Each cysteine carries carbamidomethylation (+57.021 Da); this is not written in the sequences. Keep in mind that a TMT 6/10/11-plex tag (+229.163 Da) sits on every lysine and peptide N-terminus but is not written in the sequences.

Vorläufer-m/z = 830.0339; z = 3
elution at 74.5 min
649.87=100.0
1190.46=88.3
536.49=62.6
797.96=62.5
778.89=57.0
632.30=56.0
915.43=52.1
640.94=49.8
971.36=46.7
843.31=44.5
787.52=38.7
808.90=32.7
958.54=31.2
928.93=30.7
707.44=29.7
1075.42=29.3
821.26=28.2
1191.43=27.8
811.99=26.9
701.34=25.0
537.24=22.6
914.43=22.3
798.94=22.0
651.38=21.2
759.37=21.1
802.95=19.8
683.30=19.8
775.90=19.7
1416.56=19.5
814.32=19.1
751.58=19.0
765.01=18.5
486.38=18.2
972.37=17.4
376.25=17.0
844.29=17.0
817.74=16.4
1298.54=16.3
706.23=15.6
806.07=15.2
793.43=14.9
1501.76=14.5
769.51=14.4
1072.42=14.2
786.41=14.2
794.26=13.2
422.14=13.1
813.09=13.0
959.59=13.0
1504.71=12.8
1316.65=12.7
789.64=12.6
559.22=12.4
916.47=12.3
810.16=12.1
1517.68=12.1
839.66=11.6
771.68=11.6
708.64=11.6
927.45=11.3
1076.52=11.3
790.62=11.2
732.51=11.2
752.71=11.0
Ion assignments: 376.25: y1 +K | 683.30: y3 +M[Oxidation]C | 843.31: y4 +C | 422.14: y4²⁺ | 914.43: y5 +A | 971.36: y6 +G | 486.38: y6²⁺ | 1072.42: y7 +T | 1298.54: y9 +PE | 649.87: y9²⁺ | 707.44: y10²⁺ +D | 787.52: y11²⁺ +C | 928.93: y14²⁺ +PSV | 632.30: b4 | 915.43: b7 +PSV | 1075.42: b8 +C | 1190.46: b9 +D | 1416.56: b11 +PE | 1517.68: b12 +T | 759.37: b12²⁺ | 640.94: y9-H2O²⁺ | 814.32: b14-H2O²⁺ | 701.34: a5 | 844.29: y4 iso1 | 916.47: b7 iso1 | 972.37: y6 iso1 | 1076.52: b8 iso1 | 1191.43: b9 iso1
Best hit: DGTEPSVCDPETGACM[Oxidation]CK
Probability: 0.99
Modified residues: oxidation on M16 | Molecular formula: C93[13C]8H164N24[15N]2O38S4 | Calculated monoisotopic mass: 2487.0792 Da | Mass error: +0.3 ppm | Intensity explained: 54% | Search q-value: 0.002 | Taxon: Mus musculus

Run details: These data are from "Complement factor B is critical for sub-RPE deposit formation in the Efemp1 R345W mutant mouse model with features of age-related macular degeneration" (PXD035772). Source organism: Mus musculus. The digestion used trypsin. Instrument = Orbitrap Fusion Lumos; fragmentation = CID. MS2 resolution: low (0.5 m/z tolerance).